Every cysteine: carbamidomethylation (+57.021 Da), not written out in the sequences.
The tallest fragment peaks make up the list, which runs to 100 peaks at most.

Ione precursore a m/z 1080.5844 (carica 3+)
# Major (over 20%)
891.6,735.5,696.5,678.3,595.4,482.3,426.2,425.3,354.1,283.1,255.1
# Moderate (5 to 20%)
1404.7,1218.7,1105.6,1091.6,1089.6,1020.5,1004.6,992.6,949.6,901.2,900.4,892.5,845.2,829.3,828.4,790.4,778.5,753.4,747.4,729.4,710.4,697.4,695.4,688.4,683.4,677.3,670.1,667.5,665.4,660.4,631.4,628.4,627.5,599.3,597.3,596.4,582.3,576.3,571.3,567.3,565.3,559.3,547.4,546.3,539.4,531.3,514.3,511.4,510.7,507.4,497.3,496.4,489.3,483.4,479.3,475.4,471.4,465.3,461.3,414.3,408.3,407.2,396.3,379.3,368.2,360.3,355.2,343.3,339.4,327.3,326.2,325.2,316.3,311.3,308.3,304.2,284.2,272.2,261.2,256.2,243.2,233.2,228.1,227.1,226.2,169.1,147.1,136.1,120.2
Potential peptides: {"(+26.02)-LDVAGITGPVAAYSVPANIGELTLTLTSEVNK": 0.90}
Matched intensity: 58%; Cleavages seen: 23 of 31; Order not fixed by the main ion series: L1-D2, P9-V10, Y13-V15, P16-I19, G20-E21
Interpreted peaks: 136.1 -> imm(Y), 147.1 -> y1+, 227.1 -> a2+, 243.2 -> y2-H2O+, 255.1 -> b2+, 261.2 -> y2+, 343.3 -> y3-NH3+, 354.1 -> b3+, 360.3 -> y3+, 407.2 -> b4-H2O+, 425.3 -> b4+, 475.4 -> b10++, 482.3 -> b5+, 483.4 -> b5+ iso1, 489.3 -> y4+, 546.3 -> b12++, 559.3 -> y5-NH3+, 567.3 -> a6+, 576.3 -> y5+, 595.4 -> b6+, 596.4 -> b6+ iso1, 660.4 -> y6-NH3+, 677.3 -> y6+, 678.3 -> b7-H2O+, 696.5 -> b7+, 697.4 -> b7+ iso1, 735.5 -> b8-H2O+, 753.4 -> b8+, 790.4 -> y7+, 891.6 -> y8+, 892.5 -> y8+ iso1, 900.4 -> y17++, 949.6 -> b10+, 992.6 -> a11+, 1004.6 -> y9+, 1020.5 -> b11+, 1091.6 -> b12+, 1105.6 -> y10+, 1218.7 -> y11+, 1404.7 -> y13+

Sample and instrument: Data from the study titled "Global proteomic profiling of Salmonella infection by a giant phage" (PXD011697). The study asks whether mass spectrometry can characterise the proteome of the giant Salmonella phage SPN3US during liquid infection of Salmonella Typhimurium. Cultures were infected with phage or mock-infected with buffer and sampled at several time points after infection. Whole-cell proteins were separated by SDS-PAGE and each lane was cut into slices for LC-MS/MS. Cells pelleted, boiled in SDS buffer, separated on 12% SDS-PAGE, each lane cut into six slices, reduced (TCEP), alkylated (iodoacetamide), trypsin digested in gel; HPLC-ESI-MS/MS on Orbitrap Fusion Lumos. The digest was prepared with trypsin. The mass spectrometer used for acquisition was Orbitrap Fusion Lumos. The fragment scans are low resolution (about ±0.5 m/z).